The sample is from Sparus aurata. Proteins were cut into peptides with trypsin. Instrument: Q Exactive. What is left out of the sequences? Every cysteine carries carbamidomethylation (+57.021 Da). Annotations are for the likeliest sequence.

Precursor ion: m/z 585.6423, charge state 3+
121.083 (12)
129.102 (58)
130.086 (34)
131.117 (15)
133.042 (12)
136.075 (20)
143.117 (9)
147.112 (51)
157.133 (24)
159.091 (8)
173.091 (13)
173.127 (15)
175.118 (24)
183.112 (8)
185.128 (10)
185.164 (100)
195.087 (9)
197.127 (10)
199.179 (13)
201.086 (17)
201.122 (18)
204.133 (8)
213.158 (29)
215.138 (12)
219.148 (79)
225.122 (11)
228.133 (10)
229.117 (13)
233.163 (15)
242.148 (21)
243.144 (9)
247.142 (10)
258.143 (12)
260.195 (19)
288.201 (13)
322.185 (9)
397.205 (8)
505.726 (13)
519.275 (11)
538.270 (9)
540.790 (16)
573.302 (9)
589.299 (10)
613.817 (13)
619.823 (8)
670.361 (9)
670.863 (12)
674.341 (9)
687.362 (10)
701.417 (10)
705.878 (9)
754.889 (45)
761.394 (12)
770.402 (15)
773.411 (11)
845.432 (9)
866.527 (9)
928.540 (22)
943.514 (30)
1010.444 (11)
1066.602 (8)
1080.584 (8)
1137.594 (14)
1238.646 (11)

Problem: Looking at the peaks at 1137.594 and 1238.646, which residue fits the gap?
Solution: The spacing comes out at 101.052. That corresponds to threonine (T), residue mass 101.048.

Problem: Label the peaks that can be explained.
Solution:
- a_2, 219.148
- y_15++, 754.889
- y_8, 943.514
- y_1, 175.118
- y_9++, 540.790
- y_10, 1137.594
- y_2, 288.201
- int GVT, 258.143
- y_11, 1238.646
- y_6, 773.411
- b_2, 247.142
- y_5, 674.341
- y_11++, 619.823

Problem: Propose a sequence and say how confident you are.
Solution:
- FVGGGVTGHGLVQEEIR (confidence 0.99)

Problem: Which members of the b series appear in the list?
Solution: b2.

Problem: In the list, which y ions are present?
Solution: y1, y2, y5, y6, y8, y9, y10, y11 and y15.